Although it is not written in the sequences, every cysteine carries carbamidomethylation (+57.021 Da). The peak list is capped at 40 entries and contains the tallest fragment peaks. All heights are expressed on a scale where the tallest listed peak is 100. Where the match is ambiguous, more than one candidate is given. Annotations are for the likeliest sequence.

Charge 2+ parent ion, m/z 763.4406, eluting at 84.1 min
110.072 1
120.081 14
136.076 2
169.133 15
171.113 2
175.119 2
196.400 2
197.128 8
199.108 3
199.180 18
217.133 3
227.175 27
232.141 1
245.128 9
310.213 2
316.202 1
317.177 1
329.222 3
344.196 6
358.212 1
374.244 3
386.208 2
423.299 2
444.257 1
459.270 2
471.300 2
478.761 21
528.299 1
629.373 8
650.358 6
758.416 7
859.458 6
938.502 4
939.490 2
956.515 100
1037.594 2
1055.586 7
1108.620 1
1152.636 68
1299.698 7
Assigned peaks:
175.12  y1 +R
232.14  y2 +G
459.27  y4 +NL
629.37  y6 +GI
758.42  y7 +E
859.46  y8 +T
956.52  y9 +P
478.76  y9++
1055.59  y10 +V
528.30  y10++
1152.64  y11 +P
1299.70  y12 +F
650.36  y12++
227.18  b2 +LL
374.24  b3 +F
471.30  b4 +P
938.50  y9-H2O
939.49  y9-NH3
199.18  a2
169.13  int(PV-CO)
171.11  int(GI)
197.13  int(PV)
199.11  int(PT)
217.13  int(FP-CO)
245.13  int(FP)
344.20  int(FPV)
358.21  int(LFP)
120.08  immonium F
First choice: LLFPVPTEGINLGR - 99%
Mods: none
Molecular formula: C71H116N18O19
Mass error: +0.2 ppm
Cleavages seen: 10 of 13
Source protein: Chitin synthase A (SMACR_01799, A0A8S9A0I3)
Residues: 470-483
Measured neutral mass: 1524.867 Da
Residues the ladder does not order: G9-I10, N11-L12

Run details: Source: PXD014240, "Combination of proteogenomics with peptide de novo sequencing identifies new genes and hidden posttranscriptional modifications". Organism of origin: Sordaria macrospora. Sample details: strain: R19027 (wild type); genotype: wild type; genome: PRJNA391581; material: mycelium; time: 7 days; medium: BMM liquid medium; method: trypsin digestion, pH 8. Proteins were digested with trypsin.